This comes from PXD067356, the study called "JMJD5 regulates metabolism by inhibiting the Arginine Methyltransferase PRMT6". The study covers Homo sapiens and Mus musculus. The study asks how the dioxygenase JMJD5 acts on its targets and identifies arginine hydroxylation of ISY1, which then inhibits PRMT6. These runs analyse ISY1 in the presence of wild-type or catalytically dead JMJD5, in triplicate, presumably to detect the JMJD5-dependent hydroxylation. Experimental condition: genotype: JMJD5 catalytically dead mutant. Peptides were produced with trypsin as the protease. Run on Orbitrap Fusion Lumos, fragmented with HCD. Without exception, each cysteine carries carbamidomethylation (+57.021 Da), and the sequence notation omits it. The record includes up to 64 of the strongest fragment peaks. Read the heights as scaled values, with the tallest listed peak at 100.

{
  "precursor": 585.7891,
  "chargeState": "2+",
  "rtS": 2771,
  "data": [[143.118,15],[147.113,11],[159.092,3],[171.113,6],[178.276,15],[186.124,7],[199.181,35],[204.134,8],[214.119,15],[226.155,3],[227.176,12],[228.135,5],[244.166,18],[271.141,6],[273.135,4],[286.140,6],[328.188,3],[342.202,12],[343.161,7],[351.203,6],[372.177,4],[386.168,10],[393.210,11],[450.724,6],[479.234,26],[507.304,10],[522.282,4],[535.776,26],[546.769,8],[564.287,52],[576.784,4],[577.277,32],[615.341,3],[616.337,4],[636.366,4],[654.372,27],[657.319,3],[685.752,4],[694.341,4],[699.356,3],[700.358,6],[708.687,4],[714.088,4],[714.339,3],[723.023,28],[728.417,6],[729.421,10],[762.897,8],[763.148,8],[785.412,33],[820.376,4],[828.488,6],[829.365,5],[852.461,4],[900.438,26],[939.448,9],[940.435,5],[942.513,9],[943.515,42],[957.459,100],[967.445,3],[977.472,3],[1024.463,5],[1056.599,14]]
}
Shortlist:
1) (carb)-GLGDMFRFGK [75%]
2) something else [25%]
Annotation: 147.11 -> y1 | 204.13 -> y2 | 351.20 -> y3 | 507.30 -> y4 | 654.37 -> y5 | 785.41 -> y6 | 393.21 -> y6^2 | 900.44 -> y7 | 450.72 -> y7^2 | 957.46 -> y8 | 479.23 -> y8^2 | 535.78 -> y9^2 | 214.12 -> b2 | 271.14 -> b3 | 386.17 -> b4 | 820.38 -> b7 | 967.45 -> b8 | 1024.46 -> b9 | 939.45 -> y8-H2O | 940.44 -> y8-NH3 | 186.12 -> a2 | 576.78 -> prec-H2O^2 | 577.28 -> prec-NH3^2 | 143.12 -> int(LG-CO) | 171.11 -> int(LG) | 286.14 -> int(LGD)